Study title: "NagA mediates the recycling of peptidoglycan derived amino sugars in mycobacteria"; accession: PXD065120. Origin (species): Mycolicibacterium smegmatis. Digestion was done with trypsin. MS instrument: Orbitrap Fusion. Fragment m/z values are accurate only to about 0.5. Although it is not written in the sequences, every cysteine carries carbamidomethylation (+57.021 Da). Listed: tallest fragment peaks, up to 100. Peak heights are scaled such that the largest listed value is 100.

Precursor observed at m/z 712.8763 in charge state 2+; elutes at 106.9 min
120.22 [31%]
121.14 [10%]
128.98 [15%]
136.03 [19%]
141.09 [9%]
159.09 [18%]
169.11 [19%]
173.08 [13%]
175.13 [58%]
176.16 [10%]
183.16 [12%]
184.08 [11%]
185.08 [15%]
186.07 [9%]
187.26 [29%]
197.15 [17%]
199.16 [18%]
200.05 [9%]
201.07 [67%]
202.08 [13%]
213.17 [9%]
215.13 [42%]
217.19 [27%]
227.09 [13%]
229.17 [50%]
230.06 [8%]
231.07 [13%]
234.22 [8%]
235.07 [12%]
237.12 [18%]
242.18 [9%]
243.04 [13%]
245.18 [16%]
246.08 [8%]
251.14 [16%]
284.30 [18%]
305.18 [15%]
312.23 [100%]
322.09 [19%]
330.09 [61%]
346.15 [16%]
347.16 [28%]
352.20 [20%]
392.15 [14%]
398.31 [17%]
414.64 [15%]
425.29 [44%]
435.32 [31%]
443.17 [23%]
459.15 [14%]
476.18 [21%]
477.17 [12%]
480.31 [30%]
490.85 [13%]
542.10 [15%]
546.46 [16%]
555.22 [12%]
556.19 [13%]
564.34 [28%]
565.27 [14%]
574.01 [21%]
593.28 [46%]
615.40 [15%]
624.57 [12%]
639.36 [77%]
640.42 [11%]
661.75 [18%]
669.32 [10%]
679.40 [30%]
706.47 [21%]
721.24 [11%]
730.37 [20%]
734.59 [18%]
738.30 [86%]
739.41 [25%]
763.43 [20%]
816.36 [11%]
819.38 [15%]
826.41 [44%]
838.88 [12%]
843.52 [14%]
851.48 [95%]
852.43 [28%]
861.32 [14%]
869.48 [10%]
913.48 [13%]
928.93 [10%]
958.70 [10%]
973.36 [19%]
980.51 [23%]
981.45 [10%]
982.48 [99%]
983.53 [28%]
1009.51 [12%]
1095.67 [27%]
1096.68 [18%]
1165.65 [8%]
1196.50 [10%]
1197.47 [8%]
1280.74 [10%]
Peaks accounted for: Y immonium = 136.03, y1 = 175.13, a2 = 201.07, b2 = 229.17, b3-H2O = 312.23, b3 = 330.09, y3 = 347.16, b4-H2O = 425.29, b4 = 443.17, y4 = 476.18, y5 = 639.36, y5+i = 640.42, b6-H2O = 669.32, y6 = 738.30, y6+i = 739.41, y7 = 851.48, y7+i = 852.43, y8 = 982.48, y8+i = 983.53, y9 = 1095.67, y9+i = 1096.68, y10 = 1196.50, y10+i = 1197.47
Sequence: DLTLMLVYEATR, probability 99%
Calculated monoisotopic mass: 1423.7381 Da
Mass error: -0.0 ppm
Share of listed intensity explained: 44%
Bond coverage: 9 of 11
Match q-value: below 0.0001
Protein match: Uracil phosphoribosyltransferase (upp, A0QT32)
Position in protein: 34-45
Organism: Mycolicibacterium smegmatis
Precursor neutral mass: 1423.738 Da